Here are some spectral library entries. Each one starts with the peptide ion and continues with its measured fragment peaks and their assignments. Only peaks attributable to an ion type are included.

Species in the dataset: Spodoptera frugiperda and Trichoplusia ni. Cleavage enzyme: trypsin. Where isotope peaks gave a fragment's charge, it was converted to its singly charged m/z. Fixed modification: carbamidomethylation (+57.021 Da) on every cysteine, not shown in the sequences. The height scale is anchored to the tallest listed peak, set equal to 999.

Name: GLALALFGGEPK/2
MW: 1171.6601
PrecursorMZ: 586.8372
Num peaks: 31
120.081 288 immonium F
129.102 194 y1-18
130.086 70 y1-17
143.118 746 a2
147.113 169 y1
157.134 252 int(LA-28)
171.113 830 b2
185.128 262 int(LA)
187.071 32 int(GE)
205.097 35 int(FG)
226.155 207 y2-18
242.150 865 b3
244.094 77 int(GGE)
244.166 999 y2
256.166 160 int(ALA)
262.118 52 int(FGG)
298.212 36 int(LAL)
327.239 90 a4
355.197 111 y3-18
355.235 68 b4
373.208 25 y3
391.161 92 int(FGGE)
398.276 89 a5
426.271 95 b5
430.231 81 y4
487.252 326 y5
634.319 469 y6
747.403 356 y7
818.440 499 y8
931.523 154 y9
1002.559 123 y10
Probability correct: 99%

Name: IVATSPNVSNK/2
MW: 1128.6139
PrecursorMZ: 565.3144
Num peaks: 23
129.102 132 y1-18
130.086 47 y1-17
147.113 71 y1
167.081 30 int(SP-18)
171.113 35 int(VA)
173.092 38 int(AT)
185.092 46 int(SP)
185.165 999 a2
212.103 125 int(PN)
213.160 427 b2
261.154 59 y2
284.197 54 b3
311.171 116 int(PNV)
348.188 171 y3
398.203 76 int(SPNV)
447.257 68 y4
561.299 29 y5
641.326 50 y6-17
658.351 370 y6
745.386 138 y7
846.431 111 y8
917.469 330 y9
1016.529 49 y10
Probability correct: 99%

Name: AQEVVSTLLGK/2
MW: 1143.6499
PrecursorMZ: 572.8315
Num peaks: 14
129.102 967 y1-18
130.086 549 y1-17
147.113 796 y1
183.077 758 b2-17
186.122 189 y2-18
200.103 999 b2
204.134 378 y2
317.218 363 y3
329.146 384 b3
430.302 143 y4
618.382 379 y6
717.452 357 y7
816.518 205 y8
945.564 279 y9
Probability correct: 99%

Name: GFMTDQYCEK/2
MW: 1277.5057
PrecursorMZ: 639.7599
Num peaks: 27
120.081 651 immonium F
129.102 304 y1-18
130.087 219 y1-17
133.043 81 immonium C(cam)
136.076 183 immonium Y
147.113 191 y1
177.102 999 a2
199.071 50 int(TD-18)
205.098 419 b2
217.081 37 int(TD)
233.095 102 int(MT)
244.093 107 int(DQ)
258.143 132 y2-18
290.081 82 int(CE)
324.101 51 int(YC)
345.140 98 int(TDQ)
407.156 37 int(DQY)
419.163 38 y3-17
436.186 391 y3
599.250 252 y4
709.298 36 y5-18
710.280 156 y5-17
727.307 157 y5
842.333 238 y6
943.381 368 y7
1056.407 46 y8-18
1074.424 136 y8
Probability correct: 99%

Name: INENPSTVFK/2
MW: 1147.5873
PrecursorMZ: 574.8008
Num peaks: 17
120.081 653 immonium F
129.102 906 y1-18
130.086 390 y1-17
147.113 729 y1
200.139 171 a2
211.108 271 b2-17
228.134 538 b2
268.129 276 int(PST-18)
286.140 561 int(PST)
294.180 399 y2
385.209 169 int(PSTV)
393.250 159 y3
494.299 142 y4
678.382 999 y6
792.427 200 y7
921.468 149 y8
1035.510 221 y9
Probability correct: 99%

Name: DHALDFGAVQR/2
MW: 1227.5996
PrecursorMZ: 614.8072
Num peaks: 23
110.072 231 immonium H
158.092 25 y1-17
175.119 182 y1
181.109 30 int(HA-28)
200.139 23 int(VQ-28)
209.103 54 int(HA)
225.098 187 a2
228.133 29 int(VQ)
235.083 122 b2-18
253.093 999 b2
286.151 67 y2-17
303.176 41 y2
306.119 122 b3-18
324.129 430 b3
391.160 31 int(DFGA)
437.216 31 b4
530.305 91 y5
534.227 25 b5-18
552.240 34 b5
677.372 417 y6
792.399 247 y7
905.483 282 y8
976.520 391 y9
Probability correct: 99%